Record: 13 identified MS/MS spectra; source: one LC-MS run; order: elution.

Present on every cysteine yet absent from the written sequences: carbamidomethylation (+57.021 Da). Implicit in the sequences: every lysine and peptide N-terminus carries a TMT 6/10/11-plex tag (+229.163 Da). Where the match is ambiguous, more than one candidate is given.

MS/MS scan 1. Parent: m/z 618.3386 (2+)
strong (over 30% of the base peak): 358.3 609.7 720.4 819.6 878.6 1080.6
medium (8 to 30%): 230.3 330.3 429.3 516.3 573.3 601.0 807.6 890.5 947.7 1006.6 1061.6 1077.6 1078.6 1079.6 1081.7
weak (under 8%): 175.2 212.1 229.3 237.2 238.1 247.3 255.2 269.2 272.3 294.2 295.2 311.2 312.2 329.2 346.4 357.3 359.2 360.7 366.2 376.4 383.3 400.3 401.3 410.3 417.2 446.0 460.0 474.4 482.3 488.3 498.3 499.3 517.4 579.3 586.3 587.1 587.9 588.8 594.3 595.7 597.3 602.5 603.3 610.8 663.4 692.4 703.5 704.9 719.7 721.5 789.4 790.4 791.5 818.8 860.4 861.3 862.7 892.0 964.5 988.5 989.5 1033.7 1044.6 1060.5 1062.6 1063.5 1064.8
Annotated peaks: 329.2 y3-NH3 | 330.3 a1 | 358.3 b1 | 359.2 b1 isotope | 400.3 y4-NH3 | 417.2 y4 | 429.3 b2 | 516.3 b3 or y5 | 573.3 b4 | 609.7 precursor-H2O^2+ | 663.4 y6 | 692.4 a5 | 720.4 y7 | 721.5 y7 isotope | 791.5 a6 | 807.6 y8 | 819.6 b6 | 861.3 y9-NH3 | 878.6 y9 | 890.5 b7 | 947.7 b8 | 1061.6 b9 | 1062.6 b9 isotope
Leading candidate: QASGFVAGNR
ID confidence: 99%
Calculated monoisotopic mass: 1234.6621 Da
Precursor error: +0.4 ppm
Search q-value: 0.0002
Protein: PPM-type phosphatase domain-containing protein (PAPYR_430, A0ABQ8UVP2)
Protein's organism: Paratrimastix pyriformis

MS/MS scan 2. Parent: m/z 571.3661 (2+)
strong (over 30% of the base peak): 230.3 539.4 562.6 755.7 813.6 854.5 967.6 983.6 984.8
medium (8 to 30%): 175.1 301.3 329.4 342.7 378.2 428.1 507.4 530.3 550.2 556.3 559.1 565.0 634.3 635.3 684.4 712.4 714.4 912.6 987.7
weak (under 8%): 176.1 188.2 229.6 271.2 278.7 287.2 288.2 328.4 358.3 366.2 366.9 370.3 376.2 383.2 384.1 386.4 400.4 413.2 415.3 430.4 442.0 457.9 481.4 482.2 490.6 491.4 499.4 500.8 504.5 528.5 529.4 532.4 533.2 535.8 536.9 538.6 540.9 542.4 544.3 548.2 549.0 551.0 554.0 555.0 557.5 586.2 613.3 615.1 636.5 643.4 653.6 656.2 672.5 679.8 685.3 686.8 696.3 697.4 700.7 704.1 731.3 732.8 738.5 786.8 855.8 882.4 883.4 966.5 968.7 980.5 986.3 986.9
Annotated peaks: 175.1 y1 | 288.2 y2 | 301.3 a1 | 329.4 b1 | 370.3 y3-NH3 | 400.4 a2 | 539.4 b3-NH3 | 556.3 b3 | 557.5 b3 isotope | 562.6 precursor-H2O^2+ | 684.4 b4 | 685.3 b4 isotope | 697.4 y6-NH3 | 714.4 y6 | 813.6 y7 | 854.5 b6 | 967.6 b7 | 968.7 b7 isotope
Leading candidate: VVQQAVLR
ID confidence: 99%
Calculated monoisotopic mass: 1140.7182 Da
Precursor error: -0.5 ppm
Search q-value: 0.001
Protein: Cation channel family protein (PAPYR_841, A0ABQ8UZM6)
Protein's organism: Paratrimastix pyriformis

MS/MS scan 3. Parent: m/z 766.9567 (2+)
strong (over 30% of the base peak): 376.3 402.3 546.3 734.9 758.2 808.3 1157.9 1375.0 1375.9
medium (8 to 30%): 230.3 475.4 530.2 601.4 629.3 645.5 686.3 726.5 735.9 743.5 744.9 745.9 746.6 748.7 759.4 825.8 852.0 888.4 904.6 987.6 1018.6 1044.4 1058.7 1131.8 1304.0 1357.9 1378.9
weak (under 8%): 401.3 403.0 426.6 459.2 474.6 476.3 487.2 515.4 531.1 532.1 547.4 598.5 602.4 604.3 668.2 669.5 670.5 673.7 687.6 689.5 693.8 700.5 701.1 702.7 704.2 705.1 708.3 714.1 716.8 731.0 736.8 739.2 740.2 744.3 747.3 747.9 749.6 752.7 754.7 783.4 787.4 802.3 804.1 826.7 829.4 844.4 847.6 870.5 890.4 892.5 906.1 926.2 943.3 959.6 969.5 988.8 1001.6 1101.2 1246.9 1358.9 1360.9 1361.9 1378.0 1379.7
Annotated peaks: 376.3 y1 | 402.3 b2 | 475.4 y2 | 476.3 y2 isotope | 515.4 b3 | 546.3 y3 | 547.4 y3 isotope | 601.4 a4 | 629.3 b4 | 645.5 y4 | 686.3 b5 | 746.6 y5 | 758.2 precursor-H2O^2+ | 759.4 a6 | 787.4 b6 | 847.6 y6 | 870.5 b7-H2O | 888.4 b7 | 904.6 y7 | 959.6 a8 | 969.5 b8-H2O | 987.6 b8 | 988.8 b8 isotope | 1018.6 y8 | 1058.7 b9 | 1131.8 y9 | 1157.9 b10
Leading candidate: GDLNGTTVAVK
ID confidence: 99%
Calculated monoisotopic mass: 1531.8976 Da
Precursor error: +0.8 ppm
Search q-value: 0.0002

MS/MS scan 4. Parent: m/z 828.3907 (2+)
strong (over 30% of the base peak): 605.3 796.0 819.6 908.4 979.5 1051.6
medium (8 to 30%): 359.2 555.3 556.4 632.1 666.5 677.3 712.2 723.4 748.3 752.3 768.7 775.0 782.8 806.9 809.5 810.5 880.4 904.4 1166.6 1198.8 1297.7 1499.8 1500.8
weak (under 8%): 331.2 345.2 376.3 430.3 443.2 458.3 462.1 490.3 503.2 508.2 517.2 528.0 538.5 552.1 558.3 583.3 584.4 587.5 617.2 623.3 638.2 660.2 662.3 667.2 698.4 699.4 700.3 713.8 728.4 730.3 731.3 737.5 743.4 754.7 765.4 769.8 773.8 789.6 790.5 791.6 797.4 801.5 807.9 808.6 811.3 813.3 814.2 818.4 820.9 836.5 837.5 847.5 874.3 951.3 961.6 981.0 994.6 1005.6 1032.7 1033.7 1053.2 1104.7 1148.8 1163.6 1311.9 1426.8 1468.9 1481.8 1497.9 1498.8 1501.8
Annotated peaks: 331.2 a1 | 359.2 b1 | 490.3 b2 | 605.3 b3 | 677.3 y6 | 730.3 y7-H2O | 731.3 y7-NH3 | 748.3 y7 | 752.3 b4 | 809.5 b5 | 810.5 b5 isotope | 819.6 precursor-H2O^2+ | 847.5 y8 | 880.4 a6 | 904.4 y9 | 908.4 b6 | 979.5 b7 | 1051.6 y10 | 1163.6 b9 | 1166.6 y11 | 1297.7 y12 | 1481.8 b12
Leading candidate: EMDFGVAPSSACR
ID confidence: 99%
Calculated monoisotopic mass: 1654.7646 Da
Precursor error: +1.3 ppm
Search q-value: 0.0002

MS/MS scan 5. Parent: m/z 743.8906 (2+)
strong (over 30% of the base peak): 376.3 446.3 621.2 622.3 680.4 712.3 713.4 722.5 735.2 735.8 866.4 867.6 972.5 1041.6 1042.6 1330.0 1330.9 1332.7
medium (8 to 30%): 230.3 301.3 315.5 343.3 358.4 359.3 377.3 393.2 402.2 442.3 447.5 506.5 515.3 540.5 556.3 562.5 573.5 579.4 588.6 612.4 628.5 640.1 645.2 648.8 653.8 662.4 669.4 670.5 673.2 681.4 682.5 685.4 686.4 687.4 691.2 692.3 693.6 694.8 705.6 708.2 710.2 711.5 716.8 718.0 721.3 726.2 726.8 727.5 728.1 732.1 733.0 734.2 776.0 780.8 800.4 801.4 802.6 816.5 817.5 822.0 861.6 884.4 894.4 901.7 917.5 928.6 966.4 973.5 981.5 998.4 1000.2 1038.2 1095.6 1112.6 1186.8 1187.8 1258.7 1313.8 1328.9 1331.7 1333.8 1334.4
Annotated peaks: 393.2 b1 | 446.3 y4 | 506.5 b2 | 621.2 b3 | 692.3 b4 | 735.2 precursor-H2O^2+ | 735.8 precursor-NH3^2+ | 866.4 y8 | 981.5 y9 | 1041.6 b7
Leading candidate: YIDAFSDVATR
ID confidence: 90%
Calculated monoisotopic mass: 1485.7666 Da
Precursor error: -0.0 ppm
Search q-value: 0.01
Protein: Band 7/Mec-2 family protein (PAPYR_6791, A0ABQ8UGX3)
Protein's organism: Paratrimastix pyriformis

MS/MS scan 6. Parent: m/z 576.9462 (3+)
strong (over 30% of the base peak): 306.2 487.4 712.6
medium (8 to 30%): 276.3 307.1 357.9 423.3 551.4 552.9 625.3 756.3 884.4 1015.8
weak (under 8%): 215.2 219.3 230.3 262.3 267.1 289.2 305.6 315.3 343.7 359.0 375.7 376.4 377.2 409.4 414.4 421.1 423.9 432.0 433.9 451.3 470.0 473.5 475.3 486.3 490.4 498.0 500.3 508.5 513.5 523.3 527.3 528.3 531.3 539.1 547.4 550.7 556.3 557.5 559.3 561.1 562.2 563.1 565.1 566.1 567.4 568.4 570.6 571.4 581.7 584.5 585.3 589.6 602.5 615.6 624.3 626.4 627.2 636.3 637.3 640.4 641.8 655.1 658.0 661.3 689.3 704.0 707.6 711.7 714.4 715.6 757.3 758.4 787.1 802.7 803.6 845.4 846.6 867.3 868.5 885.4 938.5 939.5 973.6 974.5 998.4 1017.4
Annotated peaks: 276.3 b3^2+ | 306.2 y2 | 357.9 b4^2+ | 414.4 b2 | 423.3 b5^2+ | 487.4 b6^2+ | 551.4 b3 | 552.9 b7^2+ | 568.4 y4 | 625.3 y5 | 626.4 y5 isotope | 655.1 b9^2+ | 712.6 b10^2+ | 714.4 b4 | 715.6 b4 isotope | 756.3 y6 | 757.3 y6 isotope | 845.4 b5 | 846.6 b5 isotope | 884.4 y7 | 885.4 y7 isotope
Leading candidate: LAHYMQMGFDMR
ID confidence: 99%
Calculated monoisotopic mass: 1727.8149 Da
Precursor error: +1.1 ppm
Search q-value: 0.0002
Protein: formate--tetrahydrofolate ligase (PAPYR_5307, A0ABQ8UMU2)
Protein's organism: Paratrimastix pyriformis

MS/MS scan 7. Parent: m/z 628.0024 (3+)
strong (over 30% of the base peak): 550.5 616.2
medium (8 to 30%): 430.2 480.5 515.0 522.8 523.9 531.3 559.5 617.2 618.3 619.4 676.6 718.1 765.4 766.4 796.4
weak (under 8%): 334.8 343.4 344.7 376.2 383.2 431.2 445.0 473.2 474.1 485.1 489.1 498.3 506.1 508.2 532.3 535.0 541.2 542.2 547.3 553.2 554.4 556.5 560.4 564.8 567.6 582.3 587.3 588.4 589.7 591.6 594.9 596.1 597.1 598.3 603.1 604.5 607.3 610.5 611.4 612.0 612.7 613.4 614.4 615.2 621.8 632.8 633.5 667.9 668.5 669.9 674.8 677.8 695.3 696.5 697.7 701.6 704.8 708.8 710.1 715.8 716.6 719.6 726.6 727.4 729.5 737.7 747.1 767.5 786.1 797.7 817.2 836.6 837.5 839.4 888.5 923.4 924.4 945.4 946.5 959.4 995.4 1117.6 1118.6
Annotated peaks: 430.2 y4 | 431.2 y4 isotope | 480.5 b6^2+ | 515.0 b7-H2O^2+ | 523.9 b7^2+ | 531.3 y5 | 532.3 y5 isotope | 550.5 b8-H2O^2+ | 559.5 b8^2+ | 618.3 y6 | 676.6 b10^2+ | 718.1 b11-H2O^2+ | 765.4 y7 | 766.4 y7 isotope | 796.4 b5 | 923.4 y9 | 924.4 y9 isotope | 1117.6 b8
Leading candidate: IPIDQYSAFSTPSAR
ID confidence: 90%
Calculated monoisotopic mass: 1880.9835 Da
Precursor error: +1.0 ppm
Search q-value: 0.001
Protein: Galactose oxidase (PAPYR_11113, A0ABQ8U9H0)
Protein's organism: Paratrimastix pyriformis

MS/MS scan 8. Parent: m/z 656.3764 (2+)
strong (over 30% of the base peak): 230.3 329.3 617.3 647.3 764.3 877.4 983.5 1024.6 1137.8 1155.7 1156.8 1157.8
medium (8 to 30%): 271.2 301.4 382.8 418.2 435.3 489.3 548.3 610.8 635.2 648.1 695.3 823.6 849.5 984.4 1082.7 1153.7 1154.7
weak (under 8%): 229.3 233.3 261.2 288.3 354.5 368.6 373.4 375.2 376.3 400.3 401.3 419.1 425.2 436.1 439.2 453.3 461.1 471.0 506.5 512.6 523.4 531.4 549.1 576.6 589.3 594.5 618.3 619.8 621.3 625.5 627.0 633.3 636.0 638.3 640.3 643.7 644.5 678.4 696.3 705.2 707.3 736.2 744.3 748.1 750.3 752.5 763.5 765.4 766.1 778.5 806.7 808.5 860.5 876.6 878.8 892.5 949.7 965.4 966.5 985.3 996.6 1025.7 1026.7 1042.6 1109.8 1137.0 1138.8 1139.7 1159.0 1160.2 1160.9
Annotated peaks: 271.2 y2-NH3 | 288.3 y2 | 301.4 a1 | 329.3 b1 | 418.2 y3-NH3 | 419.1 y3-NH3 isotope | 435.3 y3 | 436.1 y3 isotope | 489.3 b2 | 548.3 y4 | 589.3 a3 | 617.3 b3 | 618.3 b3 isotope | 647.3 precursor-H2O^2+ | 678.4 y5-NH3 | 695.3 y5 | 696.3 y5 isotope | 764.3 b4 | 765.4 b4 isotope | 823.6 y6 | 849.5 a5 | 877.4 b5 | 966.5 y7-NH3 | 983.5 y7 | 984.4 y7 isotope | 1024.6 b6 | 1025.7 b6 isotope | 1137.8 b7 | 1138.8 b7 isotope
Leading candidate: VCQFIFLR
ID confidence: 99%
Calculated monoisotopic mass: 1310.7372 Da
Precursor error: +0.8 ppm
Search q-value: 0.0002
Protein: dCTP deaminase (PAPYR_8186, A0ABQ8UFS3)
Protein's organism: Paratrimastix pyriformis

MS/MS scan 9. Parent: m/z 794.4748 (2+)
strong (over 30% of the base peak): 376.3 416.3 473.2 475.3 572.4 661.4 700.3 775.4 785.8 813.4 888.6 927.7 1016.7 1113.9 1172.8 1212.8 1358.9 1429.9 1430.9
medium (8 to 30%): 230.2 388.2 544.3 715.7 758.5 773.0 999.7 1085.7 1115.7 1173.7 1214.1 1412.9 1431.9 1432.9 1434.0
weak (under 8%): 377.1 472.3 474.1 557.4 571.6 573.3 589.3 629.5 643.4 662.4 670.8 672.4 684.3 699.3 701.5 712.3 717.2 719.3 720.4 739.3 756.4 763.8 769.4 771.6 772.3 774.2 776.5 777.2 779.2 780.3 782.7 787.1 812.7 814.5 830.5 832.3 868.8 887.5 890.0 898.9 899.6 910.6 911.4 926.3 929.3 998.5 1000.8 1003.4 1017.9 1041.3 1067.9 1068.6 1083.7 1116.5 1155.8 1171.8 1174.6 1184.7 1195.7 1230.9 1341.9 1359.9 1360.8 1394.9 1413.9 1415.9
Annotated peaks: 376.3 y1 | 388.2 a1 or y4^2+ | 416.3 b1 | 473.2 b2 | 474.1 b2 isotope | 475.3 y2 | 544.3 a3 | 572.4 b3 | 573.3 b3 isotope | 643.4 y3-H2O | 661.4 y3 | 662.4 y3 isotope | 672.4 a4 | 700.3 b4 | 701.5 b4 isotope | 758.5 y4-NH3 | 775.4 y4 | 776.5 y4 isotope | 785.8 precursor-H2O^2+ | 813.4 b5 | 814.5 b5 isotope | 888.6 y5 | 910.6 b6-NH3 | 927.7 b6 | 999.7 y6-NH3 | 1000.8 y6-NH3 isotope | 1016.7 y6 | 1017.9 y6 isotope | 1085.7 a7 | 1115.7 y7 | 1155.8 y8-NH3 | 1172.8 y8 | 1173.7 y8 isotope | 1184.7 a8 | 1195.7 b8-NH3 | 1212.8 b8
Leading candidate: WGVQINWVK
ID confidence: 99%
Calculated monoisotopic mass: 1586.9339 Da
Precursor error: +0.7 ppm
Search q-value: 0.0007
Protein: SPFH/Band 7/PHB domain protein (PAPYR_7212, A0ABQ8UFV8)
Protein's organism: Paratrimastix pyriformis

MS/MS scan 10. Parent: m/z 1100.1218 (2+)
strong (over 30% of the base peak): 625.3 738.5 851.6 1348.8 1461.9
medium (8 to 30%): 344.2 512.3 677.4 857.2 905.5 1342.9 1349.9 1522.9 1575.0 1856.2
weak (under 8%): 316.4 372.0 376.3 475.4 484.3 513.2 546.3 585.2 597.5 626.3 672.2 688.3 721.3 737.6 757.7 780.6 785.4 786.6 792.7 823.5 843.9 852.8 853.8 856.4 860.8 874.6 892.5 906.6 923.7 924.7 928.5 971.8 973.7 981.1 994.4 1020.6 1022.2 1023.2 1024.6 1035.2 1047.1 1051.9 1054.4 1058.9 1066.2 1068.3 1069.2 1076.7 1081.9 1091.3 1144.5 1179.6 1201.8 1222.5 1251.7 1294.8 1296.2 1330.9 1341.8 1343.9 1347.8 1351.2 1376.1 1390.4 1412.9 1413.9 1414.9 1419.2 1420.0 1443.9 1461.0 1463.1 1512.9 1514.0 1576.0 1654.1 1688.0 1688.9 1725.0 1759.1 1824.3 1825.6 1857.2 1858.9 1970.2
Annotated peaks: 344.2 b1 | 376.3 y1 | 475.4 y2 | 484.3 a3 | 512.3 b3 | 513.2 b3 isotope | 597.5 a4 | 625.3 b4 | 677.4 y4 | 738.5 b5 | 792.7 y5 | 823.5 a6 | 851.6 b6 | 905.5 y6 | 906.6 y6 isotope | 928.5 y15^2+ | 1020.6 y7 | 1091.3 precursor-H2O^2+ | 1251.7 y9 | 1294.8 b10 | 1330.9 y10-H2O | 1348.8 y10 | 1349.9 y10 isotope | 1443.9 y11-H2O | 1461.9 y11 | 1463.1 y11 isotope | 1522.9 b12 | 1575.0 y12 | 1576.0 y12 isotope | 1654.1 b13 | 1688.0 y13 | 1688.9 y13 isotope | 1725.0 b14 | 1856.2 y15 | 1857.2 y15 isotope
Leading candidate: NPAIILPCADLDMAVK
ID confidence: 99%
Calculated monoisotopic mass: 2198.2209 Da
Precursor error: +3.7 ppm
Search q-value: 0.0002
Protein: Succinate-semialdehyde dehydrogenase, mitochondrial (PAPYR_4398, A0ABQ8UMG2)
Protein's organism: Paratrimastix pyriformis

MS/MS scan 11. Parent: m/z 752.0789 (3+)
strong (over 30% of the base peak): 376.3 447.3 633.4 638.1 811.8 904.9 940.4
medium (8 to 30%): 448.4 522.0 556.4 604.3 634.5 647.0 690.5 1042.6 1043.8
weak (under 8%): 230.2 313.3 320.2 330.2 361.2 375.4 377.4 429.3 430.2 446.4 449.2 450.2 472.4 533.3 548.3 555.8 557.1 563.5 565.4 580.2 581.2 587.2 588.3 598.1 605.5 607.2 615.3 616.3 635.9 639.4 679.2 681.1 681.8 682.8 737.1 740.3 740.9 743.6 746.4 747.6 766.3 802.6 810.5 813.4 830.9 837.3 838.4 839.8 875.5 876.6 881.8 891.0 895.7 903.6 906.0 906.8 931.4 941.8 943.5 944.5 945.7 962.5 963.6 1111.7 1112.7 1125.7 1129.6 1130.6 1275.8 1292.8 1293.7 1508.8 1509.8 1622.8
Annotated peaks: 376.3 y1 | 377.4 y1 isotope | 429.3 y2-H2O | 430.2 y2-H2O isotope | 447.3 y2 | 448.4 y2 isotope | 522.0 b8^2+ | 556.4 b9-H2O^2+ | 565.4 b9^2+ | 604.3 b4 | 633.4 y3 | 634.5 y3 isotope | 638.1 b10-H2O^2+ | 647.0 b10^2+ | 690.5 b11^2+ | 811.8 b13^2+ | 875.5 y5 | 904.9 b14^2+ | 940.4 b15^2+ | 943.5 b7 | 962.5 y6 | 1042.6 b8 | 1043.8 b8 isotope | 1129.6 b9 | 1130.6 b9 isotope | 1292.8 b10 | 1293.7 y9-H2O | 1508.8 b12 | 1509.8 b12 isotope
Leading candidate: MATAPEIVSYSELWAK
ID confidence: 99%
Calculated monoisotopic mass: 2253.2121 Da
Precursor error: +1.2 ppm
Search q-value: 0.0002
Protein: Uncharacterized protein (PAPYR_10654, A0ABQ8U5H4)
Protein's organism: Paratrimastix pyriformis

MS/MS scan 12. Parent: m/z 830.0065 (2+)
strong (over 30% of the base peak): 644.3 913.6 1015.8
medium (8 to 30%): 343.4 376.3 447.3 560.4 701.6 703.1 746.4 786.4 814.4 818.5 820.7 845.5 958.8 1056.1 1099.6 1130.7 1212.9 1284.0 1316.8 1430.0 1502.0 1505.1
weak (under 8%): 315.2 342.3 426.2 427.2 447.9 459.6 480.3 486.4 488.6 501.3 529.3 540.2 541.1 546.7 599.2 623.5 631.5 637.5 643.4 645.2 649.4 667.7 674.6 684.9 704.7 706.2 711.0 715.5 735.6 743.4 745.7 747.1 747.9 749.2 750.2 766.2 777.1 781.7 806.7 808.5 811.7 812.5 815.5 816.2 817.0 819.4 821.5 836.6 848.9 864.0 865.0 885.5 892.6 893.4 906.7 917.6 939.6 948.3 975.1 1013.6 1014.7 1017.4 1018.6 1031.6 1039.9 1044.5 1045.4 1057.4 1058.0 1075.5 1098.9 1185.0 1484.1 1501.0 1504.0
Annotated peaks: 343.4 b1 | 376.3 y1 | 447.3 y2 | 501.3 a2 | 529.3 b2 | 560.4 y3 | 644.3 b3 | 645.2 b3 isotope | 701.6 b4 | 746.4 y4 | 786.4 a5 | 814.4 b5 | 815.5 b5 isotope | 845.5 y5 | 913.6 b6 | 958.8 y6 | 1015.8 y7 | 1099.6 b7 | 1130.7 y8 | 1212.9 b8 | 1284.0 b9 | 1316.8 y9
Leading candidate: LWDGLVWLAK
ID confidence: 99%
Calculated monoisotopic mass: 1657.9961 Da
Precursor error: +1.4 ppm
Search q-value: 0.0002
Protein: Membrane bound O-acyl transferase family protein (PAPYR_6529, A0ABQ8UHG5)
Protein's organism: Paratrimastix pyriformis

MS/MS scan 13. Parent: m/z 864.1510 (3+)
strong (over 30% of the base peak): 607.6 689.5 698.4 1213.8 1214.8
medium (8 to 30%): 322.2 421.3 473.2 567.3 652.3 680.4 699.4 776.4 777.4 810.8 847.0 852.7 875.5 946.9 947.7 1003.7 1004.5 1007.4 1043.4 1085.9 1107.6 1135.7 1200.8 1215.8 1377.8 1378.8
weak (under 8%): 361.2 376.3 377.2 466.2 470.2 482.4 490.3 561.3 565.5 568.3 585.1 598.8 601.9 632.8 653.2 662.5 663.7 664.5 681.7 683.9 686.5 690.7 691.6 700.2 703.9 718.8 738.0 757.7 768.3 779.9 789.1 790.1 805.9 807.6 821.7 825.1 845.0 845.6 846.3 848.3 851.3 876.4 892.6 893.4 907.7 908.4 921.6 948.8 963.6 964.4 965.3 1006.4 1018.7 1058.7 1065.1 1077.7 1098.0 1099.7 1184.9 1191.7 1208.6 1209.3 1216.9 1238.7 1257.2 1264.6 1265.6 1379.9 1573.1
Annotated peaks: 322.2 y2 | 421.3 y3 | 567.3 b4-H2O | 607.6 y11^2+ | 662.5 y5 | 680.4 b5-H2O or b11-H2O^2+ | 689.5 b11^2+ | 698.4 b5 | 699.4 b5 isotope | 776.4 y6 | 875.5 y7 | 876.4 y7 isotope | 892.6 b7 | 946.9 y17^2+ | 963.6 b8 | 1003.7 y9 or y18^2+ | 1085.9 b19^2+ | 1213.8 y11 | 1264.6 b10 | 1377.8 b11 | 1378.8 b11 isotope
Leading candidate: NPGSIPPAWDIPIGAVNQIVFR
ID confidence: 99%
Calculated monoisotopic mass: 2589.4270 Da
Precursor error: +1.6 ppm
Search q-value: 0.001
Protein: Phosphatidylinositol N-acetylglucosaminyltransferase subunit P (PAPYR_393, A0ABQ8UVL8)
Protein's organism: Paratrimastix pyriformis

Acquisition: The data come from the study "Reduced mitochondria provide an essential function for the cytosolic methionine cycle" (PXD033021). Organism: Paratrimastix pyriformis. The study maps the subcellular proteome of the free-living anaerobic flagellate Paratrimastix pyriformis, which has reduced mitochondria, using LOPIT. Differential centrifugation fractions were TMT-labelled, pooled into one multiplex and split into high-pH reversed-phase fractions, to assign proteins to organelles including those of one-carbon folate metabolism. Recorded for this sample: material: cells; tmt channels: differential centrifugation subcellular fractions (LOPIT). Protease for the digest: trypsin. Instrument = Orbitrap Fusion; fragmentation = CID. MS2 resolution: low (0.5 m/z tolerance).